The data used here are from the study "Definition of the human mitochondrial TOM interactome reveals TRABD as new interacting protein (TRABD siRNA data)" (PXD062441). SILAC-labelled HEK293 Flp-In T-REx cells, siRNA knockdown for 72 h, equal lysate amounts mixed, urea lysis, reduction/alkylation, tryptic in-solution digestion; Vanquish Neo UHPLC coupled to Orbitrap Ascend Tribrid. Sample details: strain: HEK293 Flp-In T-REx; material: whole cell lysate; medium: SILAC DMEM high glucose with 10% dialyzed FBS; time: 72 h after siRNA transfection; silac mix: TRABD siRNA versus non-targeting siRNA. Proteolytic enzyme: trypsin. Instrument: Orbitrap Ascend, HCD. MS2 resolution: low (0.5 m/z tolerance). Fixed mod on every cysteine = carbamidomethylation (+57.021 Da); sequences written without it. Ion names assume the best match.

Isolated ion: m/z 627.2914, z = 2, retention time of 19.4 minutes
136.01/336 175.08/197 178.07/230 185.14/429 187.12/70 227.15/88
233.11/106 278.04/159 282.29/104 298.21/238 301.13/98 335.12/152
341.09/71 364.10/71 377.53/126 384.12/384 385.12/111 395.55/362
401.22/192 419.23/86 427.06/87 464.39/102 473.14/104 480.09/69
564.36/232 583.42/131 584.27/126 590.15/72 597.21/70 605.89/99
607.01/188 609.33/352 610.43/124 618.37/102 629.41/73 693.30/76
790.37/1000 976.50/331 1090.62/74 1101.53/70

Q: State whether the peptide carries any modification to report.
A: Yes. What should be reported: a heavy SILAC label on R10.

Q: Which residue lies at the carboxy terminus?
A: The residue is arginine (R).

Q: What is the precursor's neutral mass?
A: Mass (neutral) 1252.568 Da, computed as (m/z − 1.00728) × 2.

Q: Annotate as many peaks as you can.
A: 185.14 [y1 +R(+10)]; 564.36 [y4 +HIE]; 693.30 [y5 +E]; 790.37 [y6 +P]; 395.55 [y6++]; 976.50 [y8 +GE]; 1090.62 [y9 +N]; 278.04 [b2 +YN]; 335.12 [b3 +G]; 464.39 [b4 +E]; 618.37 [precursor-H2O++]

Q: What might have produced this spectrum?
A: YNGEPEHIER(+10)
Est. probability: 99%

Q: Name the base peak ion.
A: m/z 790.37 is identified as y6, representing the last 6 residues (PEHIER), charge 1+.

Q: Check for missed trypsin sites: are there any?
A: Count: 0.